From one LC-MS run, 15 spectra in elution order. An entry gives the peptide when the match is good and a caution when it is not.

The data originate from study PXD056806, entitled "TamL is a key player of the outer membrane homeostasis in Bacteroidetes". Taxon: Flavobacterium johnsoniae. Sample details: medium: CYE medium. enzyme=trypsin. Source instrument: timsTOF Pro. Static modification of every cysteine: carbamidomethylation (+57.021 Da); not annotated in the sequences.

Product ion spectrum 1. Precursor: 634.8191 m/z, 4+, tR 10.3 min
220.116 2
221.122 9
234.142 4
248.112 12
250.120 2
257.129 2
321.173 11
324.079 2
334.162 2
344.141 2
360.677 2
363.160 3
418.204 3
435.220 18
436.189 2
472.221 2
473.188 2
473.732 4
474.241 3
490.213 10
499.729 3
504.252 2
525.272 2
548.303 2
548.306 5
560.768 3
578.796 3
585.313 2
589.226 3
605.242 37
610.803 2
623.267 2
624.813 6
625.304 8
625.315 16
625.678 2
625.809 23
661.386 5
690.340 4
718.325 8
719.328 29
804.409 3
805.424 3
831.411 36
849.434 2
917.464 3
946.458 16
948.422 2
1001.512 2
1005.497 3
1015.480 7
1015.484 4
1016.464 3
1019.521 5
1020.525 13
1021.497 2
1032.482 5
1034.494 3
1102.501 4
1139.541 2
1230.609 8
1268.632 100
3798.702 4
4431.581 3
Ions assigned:
m/z 234.14: y2
m/z 321.17: y3
m/z 849.43: y8
m/z 690.34: y13 2+
m/z 1139.54: b10-NH3
Peptide: WGITEAQWLAYQPAAQTNGKSSK as its M+1 isotope
Reliability: weak

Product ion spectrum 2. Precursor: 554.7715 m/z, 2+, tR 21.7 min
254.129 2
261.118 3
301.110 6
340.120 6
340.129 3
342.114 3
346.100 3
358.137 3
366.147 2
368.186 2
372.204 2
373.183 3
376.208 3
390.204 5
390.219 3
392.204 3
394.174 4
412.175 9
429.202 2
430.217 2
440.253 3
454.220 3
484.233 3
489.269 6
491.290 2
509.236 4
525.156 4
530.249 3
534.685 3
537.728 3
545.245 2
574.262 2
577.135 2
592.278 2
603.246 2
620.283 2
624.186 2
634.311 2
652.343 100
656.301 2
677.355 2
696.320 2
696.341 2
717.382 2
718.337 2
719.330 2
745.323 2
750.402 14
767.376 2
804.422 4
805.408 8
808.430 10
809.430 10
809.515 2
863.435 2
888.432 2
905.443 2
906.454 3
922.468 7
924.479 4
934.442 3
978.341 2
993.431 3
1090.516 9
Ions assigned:
m/z 390.20: y4
m/z 489.27: y5
m/z 652.34: y6
m/z 376.21: y7 2+
m/z 808.43: y8
m/z 922.47: y9
m/z 301.11: b3
m/z 358.14: b4
m/z 719.33: b7
m/z 934.44: b10
m/z 372.20: y4-H2O
m/z 373.18: y4-NH3
m/z 905.44: y9-NH3
m/z 340.13: b4-H2O
m/z 603.25: b6-NH3
m/z 809.43: y8 iso1
Peptide: N(+0.98)ANGVYVGSAR
Reliability: strong
Not ruled out: NAN(+0.98)GVYVGSAR (very weak)
Bonds covered: 7 of 10
Stretches of unproven order: N1-A2, G8-A10

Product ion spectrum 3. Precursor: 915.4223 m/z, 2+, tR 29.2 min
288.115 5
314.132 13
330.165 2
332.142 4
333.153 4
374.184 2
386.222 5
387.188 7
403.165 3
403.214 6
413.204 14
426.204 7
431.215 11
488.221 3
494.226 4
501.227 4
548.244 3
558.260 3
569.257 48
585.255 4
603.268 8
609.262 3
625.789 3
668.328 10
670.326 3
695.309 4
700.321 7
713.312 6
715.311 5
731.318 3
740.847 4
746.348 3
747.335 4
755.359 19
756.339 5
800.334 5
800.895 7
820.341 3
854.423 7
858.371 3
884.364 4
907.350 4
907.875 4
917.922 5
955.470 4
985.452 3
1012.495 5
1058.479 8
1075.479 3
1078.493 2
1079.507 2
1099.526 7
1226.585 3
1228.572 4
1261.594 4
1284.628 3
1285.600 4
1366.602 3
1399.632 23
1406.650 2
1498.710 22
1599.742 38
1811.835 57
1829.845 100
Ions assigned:
m/z 569.26: y5
m/z 668.33: y6
m/z 755.36: y7
m/z 854.42: y8
m/z 955.47: y9
m/z 1012.50: y10
m/z 1099.53: y11
m/z 1228.57: y12
m/z 1285.60: y13
m/z 1399.63: y14
m/z 700.32: y14 2+
m/z 1498.71: y15
m/z 1599.74: y16
m/z 332.14: b3
m/z 431.22: b4
m/z 731.32: b7
m/z 1075.48: b11
m/z 1261.59: b13
m/z 494.23: y4-H2O
m/z 740.85: y15-H2O 2+
m/z 314.13: b3-H2O
m/z 413.20: b4-H2O
m/z 585.26: b6-NH3
m/z 713.31: b7-H2O
m/z 800.33: b8-H2O
m/z 1058.48: b11-NH3
m/z 1829.85: precursor
m/z 330.17: int(ETV)
Peptide: TETVNGQ(+0.98)SGTVSVGSDYK
Reliability: moderate
Not ruled out: TETVN(+0.98)GQSGTVSVGSDYK (very weak)

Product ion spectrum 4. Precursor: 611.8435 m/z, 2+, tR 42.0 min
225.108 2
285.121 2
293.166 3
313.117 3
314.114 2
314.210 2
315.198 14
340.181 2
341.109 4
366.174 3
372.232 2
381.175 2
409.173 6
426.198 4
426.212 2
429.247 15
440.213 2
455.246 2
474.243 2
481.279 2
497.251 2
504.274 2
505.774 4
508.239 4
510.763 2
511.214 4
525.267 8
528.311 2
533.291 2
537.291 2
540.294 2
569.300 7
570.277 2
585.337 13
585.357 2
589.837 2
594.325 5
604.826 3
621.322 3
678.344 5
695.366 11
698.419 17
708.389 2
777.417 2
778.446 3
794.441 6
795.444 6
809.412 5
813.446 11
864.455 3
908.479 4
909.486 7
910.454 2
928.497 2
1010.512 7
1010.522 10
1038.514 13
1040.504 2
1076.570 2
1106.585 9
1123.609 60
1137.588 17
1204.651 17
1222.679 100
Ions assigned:
m/z 315.20: y3
m/z 429.25: y4
m/z 528.31: y5
m/z 585.34: y6
m/z 293.17: y6 2+
m/z 698.42: y7
m/z 795.44: y8
m/z 909.49: y9
m/z 455.25: y9 2+
m/z 1010.52: y10
m/z 505.77: y10 2+
m/z 1123.61: y11
m/z 314.21: b3
m/z 525.27: b5
m/z 695.37: b7
m/z 794.44: b8
m/z 908.48: b9
m/z 1076.57: b11
m/z 497.25: y10-NH3 2+
m/z 1106.59: y11-NH3
m/z 508.24: b5-NH3
m/z 621.32: b6-NH3
m/z 678.34: b7-NH3
m/z 777.42: b8-NH3
m/z 1222.68: precursor
m/z 313.12: int(TND(-18.01))
m/z 426.20: int(LTND(-18.01))
Peptide: VLTND(-18.01)LGVNPAK
Reliability: moderate
Not ruled out: VLT(-18.01)NDLGVNPAK (very weak)

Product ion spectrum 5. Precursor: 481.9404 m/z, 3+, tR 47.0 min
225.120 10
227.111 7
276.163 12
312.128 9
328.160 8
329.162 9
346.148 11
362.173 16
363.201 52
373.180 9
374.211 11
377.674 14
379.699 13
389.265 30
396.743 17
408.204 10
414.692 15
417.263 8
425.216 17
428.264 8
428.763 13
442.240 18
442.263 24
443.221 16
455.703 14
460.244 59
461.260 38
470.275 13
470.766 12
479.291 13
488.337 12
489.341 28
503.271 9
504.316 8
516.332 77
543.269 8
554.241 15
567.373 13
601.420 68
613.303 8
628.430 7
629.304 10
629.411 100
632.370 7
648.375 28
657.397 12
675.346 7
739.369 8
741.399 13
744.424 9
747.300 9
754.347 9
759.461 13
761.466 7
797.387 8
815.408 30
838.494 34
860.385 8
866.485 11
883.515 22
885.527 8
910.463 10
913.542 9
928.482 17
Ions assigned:
m/z 276.16: y2
m/z 363.20: y3
m/z 460.24: y4
m/z 675.35: y6
m/z 379.70: y7 2+
m/z 815.41: y8
m/z 408.20: y8 2+
m/z 928.48: y9
m/z 417.26: b3
m/z 516.33: b4
m/z 629.41: b5
m/z 883.52: b8
m/z 442.26: b8 2+
m/z 442.24: y4-H2O
m/z 443.22: y4-NH3
m/z 797.39: y8-H2O
m/z 910.46: y9-H2O
m/z 866.49: b8-NH3
m/z 389.27: a3
m/z 488.34: a4
m/z 601.42: a5
Peptide: RFLVIGT(-18.01)NTPSTR
Reliability: strong
Bonds covered: 9 of 12
Stretches of unproven order: R1-L3, T12-R13

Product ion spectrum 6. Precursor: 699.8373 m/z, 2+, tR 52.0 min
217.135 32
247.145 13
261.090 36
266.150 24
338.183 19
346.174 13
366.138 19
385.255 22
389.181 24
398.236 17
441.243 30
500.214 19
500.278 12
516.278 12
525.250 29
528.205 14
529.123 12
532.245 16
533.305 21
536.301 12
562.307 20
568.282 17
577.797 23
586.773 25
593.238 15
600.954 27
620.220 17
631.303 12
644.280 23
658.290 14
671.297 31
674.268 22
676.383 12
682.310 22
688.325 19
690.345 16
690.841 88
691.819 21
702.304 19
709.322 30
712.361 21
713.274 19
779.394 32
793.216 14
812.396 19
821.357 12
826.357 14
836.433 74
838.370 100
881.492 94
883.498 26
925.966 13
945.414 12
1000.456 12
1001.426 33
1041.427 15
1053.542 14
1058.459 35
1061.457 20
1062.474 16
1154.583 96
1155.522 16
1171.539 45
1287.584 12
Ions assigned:
m/z 709.32: y6
m/z 838.37: y7
m/z 1001.43: y8
m/z 1058.46: y9
m/z 1171.54: y10
m/z 398.24: b4
m/z 690.35: b6
m/z 821.36: y7-NH3
m/z 1041.43: y9-NH3
m/z 690.84: precursor-H2O 2+
Peptide: LNLGYENAN(+0.98)SFR
Reliability: weak
Not ruled out: LNLGYEN(+0.98)ANSFR (very weak)

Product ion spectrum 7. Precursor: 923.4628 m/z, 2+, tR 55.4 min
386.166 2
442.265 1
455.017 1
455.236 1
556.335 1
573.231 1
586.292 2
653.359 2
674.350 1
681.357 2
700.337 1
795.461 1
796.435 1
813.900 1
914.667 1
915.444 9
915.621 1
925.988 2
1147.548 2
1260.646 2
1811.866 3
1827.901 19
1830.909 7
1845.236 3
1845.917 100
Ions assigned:
m/z 1147.55: y10
m/z 1260.65: y11
m/z 674.35: y12 2+
m/z 386.17: b3
m/z 586.29: b5
m/z 681.36: b6-H2O
m/z 1845.92: precursor
Peptide: QQEISLIEKENSENGK
Reliability: strong
Bonds covered: 4 of 15
Stretches of unproven order: Q1-E3, I7-K16

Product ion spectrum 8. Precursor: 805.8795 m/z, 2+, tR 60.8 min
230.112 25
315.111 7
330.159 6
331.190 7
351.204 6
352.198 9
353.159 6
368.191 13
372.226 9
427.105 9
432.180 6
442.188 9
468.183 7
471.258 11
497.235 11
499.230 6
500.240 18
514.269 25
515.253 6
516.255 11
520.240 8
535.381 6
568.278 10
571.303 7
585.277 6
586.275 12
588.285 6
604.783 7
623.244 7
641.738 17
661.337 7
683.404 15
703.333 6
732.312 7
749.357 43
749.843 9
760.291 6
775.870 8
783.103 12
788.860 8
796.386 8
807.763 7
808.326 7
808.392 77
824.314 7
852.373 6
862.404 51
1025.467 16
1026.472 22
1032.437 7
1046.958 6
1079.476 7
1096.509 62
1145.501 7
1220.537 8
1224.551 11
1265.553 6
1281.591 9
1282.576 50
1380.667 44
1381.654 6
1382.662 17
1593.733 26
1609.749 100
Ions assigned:
m/z 351.20: y3
m/z 514.27: y4
m/z 661.34: y5
m/z 862.40: y7
m/z 1025.47: y8
m/z 1096.51: y9
m/z 1282.58: y11
m/z 1381.65: y12
m/z 230.11: b2
m/z 515.25: b5
m/z 586.28: b6
m/z 749.36: b7
m/z 1265.55: y11-NH3
m/z 368.19: b4-H2O
m/z 497.24: b5-H2O
m/z 568.28: b6-H2O
m/z 732.31: b7-NH3
m/z 1079.48: b10-H2O
Peptide: TQVGQ(+0.98)AYNSFYGFK
Reliability: strong
Bonds covered: 8 of 13
Stretches of unproven order: T1-Q2, G4-Q5, N8-S9, G12-K14

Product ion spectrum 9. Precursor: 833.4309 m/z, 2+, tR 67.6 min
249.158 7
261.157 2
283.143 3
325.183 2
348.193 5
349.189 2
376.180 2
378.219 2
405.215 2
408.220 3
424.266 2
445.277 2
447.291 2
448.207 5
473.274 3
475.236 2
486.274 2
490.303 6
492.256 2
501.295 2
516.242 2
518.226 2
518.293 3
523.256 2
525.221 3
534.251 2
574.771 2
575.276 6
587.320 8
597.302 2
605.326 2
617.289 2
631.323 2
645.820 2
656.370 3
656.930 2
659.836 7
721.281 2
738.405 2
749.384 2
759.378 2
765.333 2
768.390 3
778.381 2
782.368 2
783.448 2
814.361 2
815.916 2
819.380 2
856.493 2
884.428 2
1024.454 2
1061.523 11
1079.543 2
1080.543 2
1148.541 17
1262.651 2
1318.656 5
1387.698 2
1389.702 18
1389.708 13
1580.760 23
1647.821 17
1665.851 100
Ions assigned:
m/z 261.16: y2
m/z 376.18: y3
m/z 534.25: y5
m/z 782.37: y7
m/z 1061.52: y10
m/z 1148.54: y11
m/z 631.32: y12 2+
m/z 1318.66: y13
m/z 659.84: y13 2+
m/z 1389.70: y14
m/z 348.19: b3
m/z 405.22: b4
m/z 518.29: b5
m/z 605.33: b6
m/z 516.24: y5-H2O
m/z 617.29: y6-H2O
m/z 765.33: y7-NH3
m/z 587.32: b6-H2O
m/z 783.45: b8-H2O
m/z 1387.70: b14-H2O
m/z 249.16: a2
m/z 490.30: a5
m/z 1665.85: precursor
Peptide: LYAGLSPVT(-18.01)FTSADNK
Reliability: moderate
Not ruled out: LYAGLSPVTFT(-18.01)SADNK (very weak); LYAGLS(-18.01)PVTFTSADNK (very weak)

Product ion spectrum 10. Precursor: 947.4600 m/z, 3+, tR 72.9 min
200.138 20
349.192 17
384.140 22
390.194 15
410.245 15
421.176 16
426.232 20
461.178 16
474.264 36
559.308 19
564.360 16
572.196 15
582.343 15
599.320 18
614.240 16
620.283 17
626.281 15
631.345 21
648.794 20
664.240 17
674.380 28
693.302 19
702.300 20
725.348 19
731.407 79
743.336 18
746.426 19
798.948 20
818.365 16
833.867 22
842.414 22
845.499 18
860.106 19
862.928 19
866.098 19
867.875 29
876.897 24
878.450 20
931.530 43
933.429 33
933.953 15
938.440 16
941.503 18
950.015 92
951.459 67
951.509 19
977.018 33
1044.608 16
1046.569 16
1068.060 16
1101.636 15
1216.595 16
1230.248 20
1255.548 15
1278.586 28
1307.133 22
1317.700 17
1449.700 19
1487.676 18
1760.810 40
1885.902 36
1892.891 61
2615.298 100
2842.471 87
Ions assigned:
m/z 474.26: y4
m/z 674.38: y6
m/z 731.41: y7
m/z 931.53: y9
m/z 1044.61: y10
m/z 1101.64: y11
m/z 1317.70: y13
m/z 951.51: y20 2+
m/z 1307.13: y27 2+
m/z 626.28: b6
m/z 200.14: a2
Peptide: NIPDADPESGLGSNVGSQ(+0.98)GLSIGSLPTTR
Reliability: moderate
Not ruled out: NIPDADPESGLGSN(+0.98)VGSQGLSIGSLPTTR (very weak)

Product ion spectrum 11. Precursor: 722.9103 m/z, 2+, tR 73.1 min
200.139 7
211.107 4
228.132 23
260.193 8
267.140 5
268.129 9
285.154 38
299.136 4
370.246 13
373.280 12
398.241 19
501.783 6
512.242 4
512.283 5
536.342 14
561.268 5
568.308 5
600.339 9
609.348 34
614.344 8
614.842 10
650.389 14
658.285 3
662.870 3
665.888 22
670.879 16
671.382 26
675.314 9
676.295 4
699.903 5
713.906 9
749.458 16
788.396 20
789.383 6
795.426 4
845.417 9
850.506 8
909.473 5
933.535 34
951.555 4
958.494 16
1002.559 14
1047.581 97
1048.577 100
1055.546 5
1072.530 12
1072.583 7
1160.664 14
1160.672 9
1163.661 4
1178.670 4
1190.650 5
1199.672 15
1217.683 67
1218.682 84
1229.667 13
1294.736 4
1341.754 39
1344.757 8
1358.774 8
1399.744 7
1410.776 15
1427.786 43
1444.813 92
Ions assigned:
m/z 260.19: y2
m/z 373.28: y3
m/z 536.34: y4
m/z 650.39: y5
m/z 749.46: y6
m/z 850.51: y7
m/z 933.54: y8
m/z 1047.58: y9
m/z 1160.66: y10
m/z 1217.68: y11
m/z 609.35: y11 2+
m/z 665.89: y12 2+
m/z 228.13: b2
m/z 285.15: b3
m/z 398.24: b4
m/z 512.28: b5
m/z 795.43: b8
m/z 909.47: b9
m/z 1072.53: b10
m/z 1199.67: y11-H2O
m/z 600.34: y11-H2O 2+
m/z 211.11: b2-NH3
m/z 267.14: b3-H2O
m/z 268.13: b3-NH3
m/z 200.14: a2
m/z 370.25: a4
m/z 713.91: precursor-H2O 2+
m/z 1444.81: precursor
m/z 299.14: int(NT(-18.01)T)
m/z 1048.58: y9 iso1
m/z 1218.68: y11 iso1
Peptide: NLGLNT(-18.01)TVNYILK
Reliability: moderate
Not ruled out: NLGLNTT(-18.01)VNYILK (very weak)

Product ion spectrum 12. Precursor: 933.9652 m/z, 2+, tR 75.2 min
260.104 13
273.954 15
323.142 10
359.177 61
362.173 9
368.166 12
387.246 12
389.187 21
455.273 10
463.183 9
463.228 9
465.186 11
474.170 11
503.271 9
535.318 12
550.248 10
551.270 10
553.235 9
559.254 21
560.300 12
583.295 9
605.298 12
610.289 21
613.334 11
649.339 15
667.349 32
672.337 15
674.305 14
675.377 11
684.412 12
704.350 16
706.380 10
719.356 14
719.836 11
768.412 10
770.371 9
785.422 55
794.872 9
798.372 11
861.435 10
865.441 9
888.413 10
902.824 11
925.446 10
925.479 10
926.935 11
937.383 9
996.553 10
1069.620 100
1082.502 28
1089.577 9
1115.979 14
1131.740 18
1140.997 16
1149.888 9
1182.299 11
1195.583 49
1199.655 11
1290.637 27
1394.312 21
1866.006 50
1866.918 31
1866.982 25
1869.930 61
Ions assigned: none
Peptide: none found

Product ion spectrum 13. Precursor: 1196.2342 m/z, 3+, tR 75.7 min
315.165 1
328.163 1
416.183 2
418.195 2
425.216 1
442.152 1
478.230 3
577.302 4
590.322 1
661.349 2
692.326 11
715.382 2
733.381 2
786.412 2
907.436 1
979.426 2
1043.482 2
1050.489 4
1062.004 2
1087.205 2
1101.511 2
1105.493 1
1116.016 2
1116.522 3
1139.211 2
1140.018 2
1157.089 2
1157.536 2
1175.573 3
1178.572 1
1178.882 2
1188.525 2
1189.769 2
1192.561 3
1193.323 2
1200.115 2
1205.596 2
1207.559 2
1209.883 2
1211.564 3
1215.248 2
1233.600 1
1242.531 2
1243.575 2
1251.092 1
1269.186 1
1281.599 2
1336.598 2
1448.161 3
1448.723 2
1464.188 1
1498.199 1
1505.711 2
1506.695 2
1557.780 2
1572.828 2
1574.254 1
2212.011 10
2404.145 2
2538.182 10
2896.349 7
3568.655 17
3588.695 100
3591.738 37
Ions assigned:
m/z 590.32: y5
m/z 661.35: y6
m/z 1175.57: y11
m/z 1448.16: y27 2+
m/z 1505.71: y28 2+
m/z 315.17: b4
m/z 478.23: b5
m/z 577.30: b6
m/z 692.33: b7
m/z 1050.49: b10
m/z 2212.01: b21
m/z 786.41: y8-NH3
m/z 1157.54: y11-H2O
m/z 1211.56: y23-H2O 2+
Peptide: TAAAYVDPNFPENNS(-18.01)DPVNNVTVAWDAAATNEVK
Reliability: very weak
Not ruled out: TAAAYVDPNFPENNSDPVNNVT(-18.01)VAWDAAATNEVK (very weak); TAAAYVDPNFPENNSD(-18.01)PVNNVTVAWDAAATNEVK (very weak); TAAAYVDPNFPE(-18.01)NNSDPVNNVTVAWDAAATNEVK (very weak)

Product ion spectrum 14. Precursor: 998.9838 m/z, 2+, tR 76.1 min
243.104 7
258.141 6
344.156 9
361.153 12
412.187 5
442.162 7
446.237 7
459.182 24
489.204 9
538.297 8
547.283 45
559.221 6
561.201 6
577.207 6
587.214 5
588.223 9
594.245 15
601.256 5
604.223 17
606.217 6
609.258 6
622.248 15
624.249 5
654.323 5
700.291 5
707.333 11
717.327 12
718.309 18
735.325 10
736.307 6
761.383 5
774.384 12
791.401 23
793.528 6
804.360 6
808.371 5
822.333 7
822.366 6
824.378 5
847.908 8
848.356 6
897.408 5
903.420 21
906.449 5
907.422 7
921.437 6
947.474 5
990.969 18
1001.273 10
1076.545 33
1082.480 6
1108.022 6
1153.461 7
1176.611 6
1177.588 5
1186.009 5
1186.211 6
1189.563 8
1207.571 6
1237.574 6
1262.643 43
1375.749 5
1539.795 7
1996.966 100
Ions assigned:
m/z 446.24: y4
m/z 547.28: y5
m/z 791.40: y7
m/z 906.45: y8
m/z 1076.55: y10
m/z 1262.64: y12
m/z 1375.75: y13
m/z 459.18: b5
m/z 622.25: b6
m/z 735.33: b7
m/z 822.37: b8
m/z 921.44: b9
m/z 774.38: y7-NH3
m/z 761.38: y14-NH3 2+
m/z 442.16: b5-NH3
m/z 717.33: b7-H2O
m/z 718.31: b7-NH3
m/z 804.36: b8-H2O
m/z 903.42: b9-H2O
m/z 707.33: a7
m/z 1996.97: precursor
m/z 344.16: int(GANT)
Peptide: N(+0.98)GANTYISVGLDPFTQGNK
Reliability: moderate
Not ruled out: NGAN(+0.98)TYISVGLDPFTQGNK (very weak)

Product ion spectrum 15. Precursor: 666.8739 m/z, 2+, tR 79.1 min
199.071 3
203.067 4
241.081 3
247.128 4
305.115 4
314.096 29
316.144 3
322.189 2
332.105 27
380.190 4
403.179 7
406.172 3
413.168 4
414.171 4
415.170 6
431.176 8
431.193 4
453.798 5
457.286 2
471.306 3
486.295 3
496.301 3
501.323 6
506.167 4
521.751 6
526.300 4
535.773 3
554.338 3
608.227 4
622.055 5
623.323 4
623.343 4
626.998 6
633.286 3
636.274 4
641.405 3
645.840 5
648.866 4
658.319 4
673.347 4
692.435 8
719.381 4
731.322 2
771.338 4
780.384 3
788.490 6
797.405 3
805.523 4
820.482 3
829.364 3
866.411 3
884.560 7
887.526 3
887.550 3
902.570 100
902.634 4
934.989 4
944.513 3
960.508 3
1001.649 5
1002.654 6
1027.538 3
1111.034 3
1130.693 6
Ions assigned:
m/z 692.44: y6
m/z 805.52: y7
m/z 902.57: y8
m/z 1001.65: y9
m/z 501.32: y9 2+
m/z 1130.69: y10
m/z 203.07: b2
m/z 332.11: b3
m/z 431.18: b4
m/z 788.49: y7-NH3
m/z 884.56: y8-H2O
m/z 314.10: b3-H2O
m/z 413.17: b4-H2O
m/z 1002.65: y9 iso1
Peptide: N(+0.98)SEVPIIFLTAK
Reliability: moderate